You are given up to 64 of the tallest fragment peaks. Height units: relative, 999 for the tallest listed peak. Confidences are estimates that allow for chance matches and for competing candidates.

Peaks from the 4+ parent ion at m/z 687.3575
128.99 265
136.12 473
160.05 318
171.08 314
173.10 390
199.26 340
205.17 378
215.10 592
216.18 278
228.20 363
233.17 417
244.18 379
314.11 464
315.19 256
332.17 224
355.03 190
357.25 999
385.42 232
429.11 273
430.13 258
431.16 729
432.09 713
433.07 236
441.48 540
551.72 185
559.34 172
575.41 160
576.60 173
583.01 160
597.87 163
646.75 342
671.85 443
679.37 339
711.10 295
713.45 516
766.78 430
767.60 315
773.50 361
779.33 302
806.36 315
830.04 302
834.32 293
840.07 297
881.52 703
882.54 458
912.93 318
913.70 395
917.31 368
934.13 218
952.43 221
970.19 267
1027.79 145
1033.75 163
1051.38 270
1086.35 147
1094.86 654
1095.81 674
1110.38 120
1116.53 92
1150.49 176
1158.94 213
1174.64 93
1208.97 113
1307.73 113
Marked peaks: 244.18: y2 +PK | 173.10: y3++ +T | 713.45: y7 | 357.25: y7++ | 881.52: y9 +PA | 441.48: y9++ | 551.72: y15+++ | 912.93: y17++ +GD | 646.75: y18+++ +L | 1051.38: y19++ +Y | 1094.86: y20++ +S | 1158.94: y21++ +Q | 233.17: b2 +MT | 332.17: b3 +V | 431.16: b4 +V | 559.34: b5 +Q | 711.10: b19+++ | 128.99: y1-H2O | 215.10: b2-H2O | 205.17: a2 | 136.12: immonium Y | 882.54: y9 isotope
Plausible peptides:
1) MTVVQSYLGDTHYKEIPAPSALTPK - 99%
Modifications: none
Formula: C124H196N30O38S
Calculated monoisotopic mass: 2745.4048 Da
Precursor mass error: -1.4 ppm
Share of listed intensity explained: 45%
Backbone bonds with an ion: 13 of 24
Protein match: Calcium-transporting ATPase (Atp2b3, Q0VF55)
Residues: 483-507
Species: Mus musculus
Neutral mass: 2745.401 Da
Order not fixed by the main ion series: M1-T2, G9-D10, T11-I16, P17-A18, S20-L22, P24-K25

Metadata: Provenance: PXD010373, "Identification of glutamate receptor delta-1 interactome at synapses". The sample was taken from Mus musculus. Sample details: strain: Swiss; material: brain synaptic membrane fraction; time: postnatal day 15; extract: immunoprecipitation, on-bead tryptic digest. The peptides come from proteins digested with trypsin. Note that the data were acquired on Orbitrap Fusion Lumos with HCD fragmentation. Fragment masses are of low resolution, good to about 0.5 m/z.